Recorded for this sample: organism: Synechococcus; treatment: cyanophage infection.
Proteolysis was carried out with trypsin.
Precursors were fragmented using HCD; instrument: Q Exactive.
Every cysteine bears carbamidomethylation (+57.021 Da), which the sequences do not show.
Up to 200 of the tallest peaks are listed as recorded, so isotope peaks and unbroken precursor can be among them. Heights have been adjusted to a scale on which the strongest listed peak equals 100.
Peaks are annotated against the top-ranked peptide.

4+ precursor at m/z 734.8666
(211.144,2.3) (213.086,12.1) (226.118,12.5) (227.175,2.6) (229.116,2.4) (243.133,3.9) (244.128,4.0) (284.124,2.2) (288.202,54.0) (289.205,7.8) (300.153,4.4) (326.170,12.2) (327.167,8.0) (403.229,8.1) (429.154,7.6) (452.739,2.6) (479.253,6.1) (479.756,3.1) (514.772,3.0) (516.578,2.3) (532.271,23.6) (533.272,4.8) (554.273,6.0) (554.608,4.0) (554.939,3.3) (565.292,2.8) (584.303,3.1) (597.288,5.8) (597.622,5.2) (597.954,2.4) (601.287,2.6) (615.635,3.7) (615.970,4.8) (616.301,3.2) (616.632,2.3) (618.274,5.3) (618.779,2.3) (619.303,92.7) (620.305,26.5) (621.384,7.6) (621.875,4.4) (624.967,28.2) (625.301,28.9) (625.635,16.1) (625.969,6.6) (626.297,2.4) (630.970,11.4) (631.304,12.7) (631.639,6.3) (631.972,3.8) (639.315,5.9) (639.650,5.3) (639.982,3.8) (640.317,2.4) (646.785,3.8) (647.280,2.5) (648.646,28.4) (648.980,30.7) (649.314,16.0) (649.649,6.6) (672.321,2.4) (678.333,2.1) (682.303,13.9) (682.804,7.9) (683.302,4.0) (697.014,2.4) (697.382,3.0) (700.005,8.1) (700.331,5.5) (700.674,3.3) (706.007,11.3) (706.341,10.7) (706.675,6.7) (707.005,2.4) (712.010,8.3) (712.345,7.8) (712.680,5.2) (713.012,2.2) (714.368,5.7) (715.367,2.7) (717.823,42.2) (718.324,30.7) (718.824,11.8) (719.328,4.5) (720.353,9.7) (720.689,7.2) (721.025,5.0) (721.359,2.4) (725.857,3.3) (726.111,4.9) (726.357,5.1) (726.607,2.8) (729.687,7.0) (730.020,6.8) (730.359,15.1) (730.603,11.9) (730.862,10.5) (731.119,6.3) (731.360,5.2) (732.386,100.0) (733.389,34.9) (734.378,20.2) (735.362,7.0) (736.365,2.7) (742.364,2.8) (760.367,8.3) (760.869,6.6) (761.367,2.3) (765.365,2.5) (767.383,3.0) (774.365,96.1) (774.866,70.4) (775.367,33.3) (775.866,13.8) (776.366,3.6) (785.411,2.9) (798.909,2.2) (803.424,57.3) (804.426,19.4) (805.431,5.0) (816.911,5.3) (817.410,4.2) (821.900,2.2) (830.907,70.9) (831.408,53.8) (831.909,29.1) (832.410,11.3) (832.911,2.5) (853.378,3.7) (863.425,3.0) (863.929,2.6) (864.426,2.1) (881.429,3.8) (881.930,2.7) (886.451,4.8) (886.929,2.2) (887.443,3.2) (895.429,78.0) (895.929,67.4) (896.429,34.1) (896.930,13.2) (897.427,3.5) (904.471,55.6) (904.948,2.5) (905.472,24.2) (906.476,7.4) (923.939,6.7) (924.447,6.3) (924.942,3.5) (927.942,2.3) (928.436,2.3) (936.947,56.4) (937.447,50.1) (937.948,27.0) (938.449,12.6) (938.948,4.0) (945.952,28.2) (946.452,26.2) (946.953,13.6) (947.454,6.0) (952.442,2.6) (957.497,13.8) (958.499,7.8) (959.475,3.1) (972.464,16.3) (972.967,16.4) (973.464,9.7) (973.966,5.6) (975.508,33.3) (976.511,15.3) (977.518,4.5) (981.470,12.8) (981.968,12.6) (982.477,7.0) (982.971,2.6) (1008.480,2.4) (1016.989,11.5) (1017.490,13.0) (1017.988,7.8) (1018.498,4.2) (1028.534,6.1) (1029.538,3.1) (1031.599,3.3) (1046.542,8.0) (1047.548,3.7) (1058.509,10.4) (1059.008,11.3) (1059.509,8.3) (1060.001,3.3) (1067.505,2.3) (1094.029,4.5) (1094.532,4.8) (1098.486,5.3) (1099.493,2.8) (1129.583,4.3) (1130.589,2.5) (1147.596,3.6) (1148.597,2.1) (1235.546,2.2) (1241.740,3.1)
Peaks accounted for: 288.202 [y2+]; 403.229 [y3+]; 532.271 [y4+]; 619.303 [y5+]; 732.386 [y6+]; 803.424 [y7+]; 904.471 [y8+]; 452.739 [y8++]; 975.508 [y9+]; 1046.542 [y10+]; 1147.596 [y11+]; 429.154 [b4+]; 1098.486 [b11+]; 1235.546 [b12+]; 618.274 [b12++]; 646.785 [b13++]; 682.303 [b14++]; 717.823 [b15++]; 774.365 [b16++]; 516.578 [b16+++]; 830.907 [b17++]; 554.273 [b17+++]; 895.429 [b18++]; 597.288 [b18+++]; 945.952 [b19++]; 630.970 [b19+++]; 981.470 [b20++]; 1016.989 [b21++]; 678.333 [b21+++]; 1067.505 [b22++]; 712.010 [b22+++]; 601.287 [y5-H2O+]; 785.411 [y7-H2O+]; 887.443 [y8-NH3+]; 957.497 [y9-H2O+]; 479.253 [y9-H2O++]; 1028.534 [y10-H2O+]; 514.772 [y10-H2O++]; 1129.583 [y11-H2O+]; 565.292 [y11-H2O++]; 765.365 [b16-H2O++]; 821.900 [b17-H2O++]; 936.947 [b19-H2O++]; 972.464 [b20-H2O++]; 1058.509 [b22-H2O++]; 1094.029 [b23-H2O++]; 730.359 [parent-H2O++++]; 730.603 [parent-NH3++++]; 226.118 [internal-ATA-H2O]; 227.175 [internal-LL]; 229.116 [internal-DL]; 243.133 [internal-LE]; 244.128 [internal-ATA]; 289.205 [y2+ isotope]; 479.756 [y9-H2O++ isotope]; 533.272 [y4+ isotope]; 554.608 [b17+++ isotope]; 554.939 [b17+++ 2nd isotope]; 597.622 [b18+++ isotope]; 597.954 [b18+++ 2nd isotope]; 618.779 [b12++ isotope]; 620.305 [y5+ isotope]; 631.304 [b19+++ isotope]; 631.639 [b19+++ 2nd isotope]; 631.972 [b19+++ 3rd isotope]; 682.804 [b14++ isotope]; 683.302 [b14++ 2nd isotope]; 712.345 [b22+++ isotope]; 712.680 [b22+++ 2nd isotope]; 713.012 [b22+++ 3rd isotope]; 718.324 [b15++ isotope]; 718.824 [b15++ 2nd isotope]; 719.328 [b15++ 3rd isotope]; 733.389 [y6+ isotope]; 774.866 [b16++ isotope]; 775.367 [b16++ 2nd isotope]; 775.866 [b16++ 3rd isotope]; 804.426 [y7+ isotope]; 805.431 [y7+ 2nd isotope]; 831.408 [b17++ isotope]; 831.909 [b17++ 2nd isotope]; 832.410 [b17++ 3rd isotope]; 895.929 [b18++ isotope]; 896.429 [b18++ 2nd isotope]; 896.930 [b18++ 3rd isotope]; 905.472 [y8+ isotope]; 906.476 [y8+ 2nd isotope]; 937.447 [b19-H2O++ isotope]; 937.948 [b19-H2O++ 2nd isotope]; 938.449 [b19-H2O++ 3rd isotope]; 946.452 [b19++ isotope]; 946.953 [b19++ 2nd isotope]; 947.454 [b19++ 3rd isotope]; 958.499 [y9-H2O+ isotope]; 972.967 [b20-H2O++ isotope]; 973.464 [b20-H2O++ 2nd isotope]; 973.966 [b20-H2O++ 3rd isotope]; 976.511 [y9+ isotope]; 977.518 [y9+ 2nd isotope]; 981.968 [b20++ isotope]; 982.477 [b20++ 2nd isotope]; 982.971 [b20++ 3rd isotope]; 1017.490 [b21++ isotope]; 1017.988 [b21++ 2nd isotope]; 1018.498 [b21++ 3rd isotope]; 1029.538 [y10-H2O+ isotope]; 1047.548 [y10+ isotope]; 1059.008 [b22-H2O++ isotope]; 1059.509 [b22-H2O++ 2nd isotope]; 1094.532 [b23-H2O++ isotope]; 1099.493 [b11+ isotope]; 1130.589 [y11-H2O+ isotope]; 1148.597 [y11+ isotope]
Possible identities:
  M[+15.9949]GSHPSLATAEHGAALLETAATALSEDLR	very high, 99%
Error: +0.9 ppm | Intensity explained: 78% | Neutral mass: 2935.437 Da